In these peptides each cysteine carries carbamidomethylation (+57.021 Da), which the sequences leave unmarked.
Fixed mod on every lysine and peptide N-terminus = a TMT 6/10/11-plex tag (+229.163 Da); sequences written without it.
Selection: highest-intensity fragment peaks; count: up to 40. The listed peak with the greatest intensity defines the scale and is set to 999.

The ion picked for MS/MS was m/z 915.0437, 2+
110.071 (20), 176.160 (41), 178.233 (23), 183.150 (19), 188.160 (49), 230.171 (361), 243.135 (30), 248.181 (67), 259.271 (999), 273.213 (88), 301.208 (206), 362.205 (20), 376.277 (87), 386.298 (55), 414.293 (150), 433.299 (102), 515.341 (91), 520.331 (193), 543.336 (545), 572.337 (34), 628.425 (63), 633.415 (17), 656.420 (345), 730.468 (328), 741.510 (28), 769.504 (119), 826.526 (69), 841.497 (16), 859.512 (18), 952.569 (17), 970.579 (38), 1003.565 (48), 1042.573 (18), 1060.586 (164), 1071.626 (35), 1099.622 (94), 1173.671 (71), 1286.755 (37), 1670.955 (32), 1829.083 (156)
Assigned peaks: 543.336 b3 | 230.171 intact tag | 656.420 b4 | 730.468 y5 | 301.208 b1 | 520.331 y3 | 1060.586 y9 | 1829.083 parent | 414.293 b2 | 769.504 b5 | 433.299 y2 | 1099.622 b9 | 515.341 a3 | 273.213 a1 | 376.277 y1 | 1173.671 y10 | 826.526 b6 | 628.425 a4 | 386.298 a2 | 1003.565 y8 | 970.579 b8 | 1286.755 y11 | 1071.626 a9 | 243.135 internal-LE | 741.510 a5 | 1042.573 y9-H2O | 859.512 y6 | 633.415 y4 | 952.569 b8-H2O | 841.497 y6-H2O
Candidates:
* ALELIGSGEPISGK - almost certain
Chemical formula: C76[13C]8H143N17[15N]2O25
Calculated mass: 1828.0712 Da
Share of listed intensity explained: 73%
Bond coverage: 12 of 13
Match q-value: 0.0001
Precursor neutral mass: 1828.073 Da

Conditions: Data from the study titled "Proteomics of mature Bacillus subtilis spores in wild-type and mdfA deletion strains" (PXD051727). The analysed material came from Bacillus subtilis PY79. Conditions of this sample: strain: PY79; material: mature spores; extract: high pH reversed-phase peptide fraction; fraction: 5. The proteins underwent trypsin digestion. Data acquired on Orbitrap Fusion.